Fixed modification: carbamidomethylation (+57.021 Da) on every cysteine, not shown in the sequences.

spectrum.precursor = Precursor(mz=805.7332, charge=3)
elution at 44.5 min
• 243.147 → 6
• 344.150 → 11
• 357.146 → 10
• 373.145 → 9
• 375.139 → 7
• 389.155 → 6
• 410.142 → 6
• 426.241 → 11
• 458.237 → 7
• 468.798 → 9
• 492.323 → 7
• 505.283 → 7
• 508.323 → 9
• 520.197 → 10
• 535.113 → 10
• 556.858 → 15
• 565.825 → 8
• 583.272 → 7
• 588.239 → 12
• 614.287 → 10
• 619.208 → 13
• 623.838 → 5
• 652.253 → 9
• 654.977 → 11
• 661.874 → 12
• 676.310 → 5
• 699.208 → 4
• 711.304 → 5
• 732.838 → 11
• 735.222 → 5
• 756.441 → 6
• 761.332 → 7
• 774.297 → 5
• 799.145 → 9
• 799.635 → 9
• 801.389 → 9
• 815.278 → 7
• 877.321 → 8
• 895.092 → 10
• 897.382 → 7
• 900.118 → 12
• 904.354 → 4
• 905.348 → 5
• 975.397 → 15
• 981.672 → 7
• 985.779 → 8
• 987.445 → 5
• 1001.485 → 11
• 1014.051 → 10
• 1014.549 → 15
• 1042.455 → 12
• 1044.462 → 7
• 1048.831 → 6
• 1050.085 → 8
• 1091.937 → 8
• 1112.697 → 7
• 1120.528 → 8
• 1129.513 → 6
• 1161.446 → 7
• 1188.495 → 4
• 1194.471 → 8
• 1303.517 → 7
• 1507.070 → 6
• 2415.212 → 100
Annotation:
ion	m/z
y9²⁺	508.323
y10	1112.697
y10²⁺	556.858
y15²⁺	756.441
y20²⁺	1014.051
b4	389.155
b6	619.208
b9	904.354
b10	975.397
b12	1161.446
b14	1303.517
b8-H2O	815.278
parent	2415.212
y20²⁺ isotope	1014.549
Putative peptide: MDAADDDVAAADAAPPALLLVHPR
Estimated probability: 0.90
Modifications: none | Elemental formula: C104H167N29O35S | Theoretical neutral mass: 2414.1900 Da | Intensity explained: 36% | Bond coverage: 7 of 23 | Protein match: Hflx-type G domain-containing protein (CHLRE_07g353200v5, A0A2K3DLG8) | Location: 1-24 | Observed mass: 2414.178 Da

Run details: The sample was sourced from Chlamydomonas reinhardtii. Sample details: material: purified mitochondria; extract: immunoprecipitation eluate. Cleavage enzyme: trypsin. Instrument used: Q Exactive.